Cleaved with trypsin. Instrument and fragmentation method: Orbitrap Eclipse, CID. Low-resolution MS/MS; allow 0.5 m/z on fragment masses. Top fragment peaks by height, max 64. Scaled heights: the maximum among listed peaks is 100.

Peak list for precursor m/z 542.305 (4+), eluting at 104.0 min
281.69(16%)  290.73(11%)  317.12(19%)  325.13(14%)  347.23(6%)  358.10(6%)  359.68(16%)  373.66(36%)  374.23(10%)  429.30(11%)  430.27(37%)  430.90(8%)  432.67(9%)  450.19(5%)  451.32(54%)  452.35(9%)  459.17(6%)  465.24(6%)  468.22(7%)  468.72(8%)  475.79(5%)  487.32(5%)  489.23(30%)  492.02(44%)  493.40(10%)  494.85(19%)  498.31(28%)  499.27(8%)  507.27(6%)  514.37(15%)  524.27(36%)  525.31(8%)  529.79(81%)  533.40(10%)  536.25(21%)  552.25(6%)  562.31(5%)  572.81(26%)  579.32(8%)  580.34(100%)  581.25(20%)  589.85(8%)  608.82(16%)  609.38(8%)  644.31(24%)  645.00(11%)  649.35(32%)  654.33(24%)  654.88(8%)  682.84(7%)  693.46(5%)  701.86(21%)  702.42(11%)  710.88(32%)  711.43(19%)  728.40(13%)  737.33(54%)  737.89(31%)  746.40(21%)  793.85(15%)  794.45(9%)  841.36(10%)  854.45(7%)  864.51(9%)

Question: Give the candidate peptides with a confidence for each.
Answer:
  (tmtpro)-C(cam)APILEDLADAIEK(tmtpro) - 0.99

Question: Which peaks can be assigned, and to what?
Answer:
ion	m/z
y2	580.34
b11^2	737.33
y1	451.32
y10^2	710.88
b9^2	644.31
y9^2	654.33
b4	746.40
b2	536.25
b10^2 or y10-H2O^2	701.86
y2 M+1	581.25
b8^2	608.82
b12^2	793.85
b4-H2O or b11-H2O^2	728.40
y2^2	290.73
y1 M+1	452.35
y8^2	589.85
y3^2	347.23
b1	465.24
b7^2	552.25
y6^2	475.79
y3	693.46
y2-H2O	562.31

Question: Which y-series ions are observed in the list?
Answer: y1, y2, y3, y6, y8, y9 and y10.

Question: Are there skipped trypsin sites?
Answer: Count: 0.

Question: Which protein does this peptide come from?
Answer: Desferrioxamine E transporter (KY5_2920, A0A291Q8Q3), residues 335 to 348.